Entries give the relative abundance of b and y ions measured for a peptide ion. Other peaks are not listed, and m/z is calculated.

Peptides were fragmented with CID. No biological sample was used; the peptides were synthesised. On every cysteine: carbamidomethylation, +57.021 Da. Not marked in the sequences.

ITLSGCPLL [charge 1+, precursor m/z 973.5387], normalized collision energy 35
342.239 46 y3
415.255 3 b4
472.277 3 b5
502.269 30 y4
559.291 16 y5
632.307 80 b6
646.323 26 y6
729.360 16 b7
759.407 80 y7
842.444 100 b8
860.455 7 y8

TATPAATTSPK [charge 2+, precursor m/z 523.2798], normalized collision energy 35
244.166 2 y2
274.140 8 b3
331.198 3 y3
386.714 36 y8 2+
432.245 2 y4
437.237 1 y9 2+
442.230 1 b5
472.756 2 y10 2+
513.267 2 b6
533.293 4 y5
604.330 4 y6
675.367 5 y7
715.362 1 b8
772.420 100 y8

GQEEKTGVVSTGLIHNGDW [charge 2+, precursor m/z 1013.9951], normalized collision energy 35
315.130 1 b3
377.146 1 y3
444.173 3 b4
464.740 2 b9 2+
491.188 2 y4
506.746 1 y9 2+
558.780 1 b11 2+
572.267 9 b5
587.291 1 b12 2+
628.247 35 y5
643.833 10 b13 2+
649.330 2 y12 2+
673.315 13 b6
700.375 2 b14 2+
728.365 1 y14 2+
730.337 5 b7
741.331 10 y6
768.904 6 b15 2+
792.412 6 y15 2+
825.926 20 b16 2+
829.405 21 b8
854.416 14 y7
856.934 12 y16 2+
911.437 100 y8
921.455 18 y17 2+
928.473 38 b9
985.484 9 y18 2+
1099.517 48 y10
1116.553 9 b11
1173.575 5 b12
1198.585 40 y11
1286.659 14 b13
1297.654 5 y12
1354.675 26 y13
1399.743 27 b14
1455.723 25 y14
1536.802 12 b15
1583.818 4 y15